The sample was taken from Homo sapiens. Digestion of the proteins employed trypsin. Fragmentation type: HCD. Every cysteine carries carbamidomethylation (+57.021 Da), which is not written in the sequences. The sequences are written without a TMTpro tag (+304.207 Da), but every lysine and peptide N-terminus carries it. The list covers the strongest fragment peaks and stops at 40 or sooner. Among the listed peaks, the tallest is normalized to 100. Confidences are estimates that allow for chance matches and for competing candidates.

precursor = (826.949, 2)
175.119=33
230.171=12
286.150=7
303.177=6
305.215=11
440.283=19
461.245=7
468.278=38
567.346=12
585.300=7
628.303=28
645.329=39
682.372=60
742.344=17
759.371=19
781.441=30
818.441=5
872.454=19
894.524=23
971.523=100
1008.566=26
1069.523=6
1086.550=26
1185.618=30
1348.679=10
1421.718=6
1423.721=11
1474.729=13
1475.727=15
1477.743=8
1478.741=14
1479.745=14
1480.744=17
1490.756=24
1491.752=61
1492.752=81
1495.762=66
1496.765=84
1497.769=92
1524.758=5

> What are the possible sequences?
YVDVLNPSGTQR
ID confidence: almost certain

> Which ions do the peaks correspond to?
175.119 → y1 +R
303.177 → y2 +Q
461.245 → y4 +GT
645.329 → y6 +PS
759.371 → y7 +N
872.454 → y8 +L
971.523 → y9 +V
1086.550 → y10 +D
1185.618 → y11 +V
468.278 → b1 +Y
567.346 → b2 +V
682.372 → b3 +D
781.441 → b4 +V
894.524 → b5 +L
1008.566 → b6 +N
286.150 → y2-NH3
628.303 → y6-NH3
742.344 → y7-NH3
1069.523 → y10-NH3
440.283 → a1
818.441 → prec-NH3++
305.215 → tag ion

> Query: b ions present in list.
b1, b2, b3, b4, b5 and b6.

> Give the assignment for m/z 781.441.
m/z 781.441 = b4; the first 4 residues (YVDV), charge 1+.

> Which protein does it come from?
Protein transport protein Sec16A (SEC16A, O15027), residues 2193 to 2204.